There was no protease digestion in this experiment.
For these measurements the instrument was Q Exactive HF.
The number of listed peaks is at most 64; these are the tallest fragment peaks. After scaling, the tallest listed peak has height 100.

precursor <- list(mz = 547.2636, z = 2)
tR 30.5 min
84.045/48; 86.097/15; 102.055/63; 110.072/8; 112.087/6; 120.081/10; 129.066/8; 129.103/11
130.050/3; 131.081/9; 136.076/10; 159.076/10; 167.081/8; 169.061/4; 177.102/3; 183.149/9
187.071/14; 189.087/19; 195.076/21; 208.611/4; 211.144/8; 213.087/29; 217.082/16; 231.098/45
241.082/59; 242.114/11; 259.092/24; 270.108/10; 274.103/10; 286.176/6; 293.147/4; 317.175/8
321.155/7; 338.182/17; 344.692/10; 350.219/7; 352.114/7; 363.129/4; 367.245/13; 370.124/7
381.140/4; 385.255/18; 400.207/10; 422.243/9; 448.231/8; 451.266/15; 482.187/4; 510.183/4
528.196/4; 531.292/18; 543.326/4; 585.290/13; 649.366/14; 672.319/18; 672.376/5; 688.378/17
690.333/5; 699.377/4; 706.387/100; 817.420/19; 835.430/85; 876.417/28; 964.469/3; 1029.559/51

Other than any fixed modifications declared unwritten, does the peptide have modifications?
No modification to report.

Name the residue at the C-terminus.
The residue is tyrosine (Y).

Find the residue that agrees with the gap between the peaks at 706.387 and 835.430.
Spacing 129.043 -> glutamate (E), residue mass 129.043.

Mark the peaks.
y2+ +RY	338.182
y3+ +L	451.266
y5+ +TP	649.366
y6+ +G	706.387
y7+ +E	835.430
y8+ +E	964.469
b2+ +EE	259.092
y2-NH3+	321.155
y4-NH3+	531.292
y6-H2O+	688.378
y6-H2O++	344.692
y7-H2O+	817.420
b2-H2O+	241.082
b3-H2O+	370.124
b5-H2O+	528.196
a1+	102.055
a2+	231.098
internal-GT-CO	131.081
internal-GT	159.076
internal-EG-H2O	169.061
internal-PL-CO	183.149
internal-EG	187.071
internal-PL	211.144
internal-PLR	367.245
E-H2O immonium	84.045
L/I immonium	86.097
R-NH3 immonium	112.087
Y immonium	136.076

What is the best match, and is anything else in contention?
EEEGTPLRY
Chance of being right: 99%

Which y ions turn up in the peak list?
y2, y3, y5, y6, y7 and y8.

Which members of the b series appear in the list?
b2.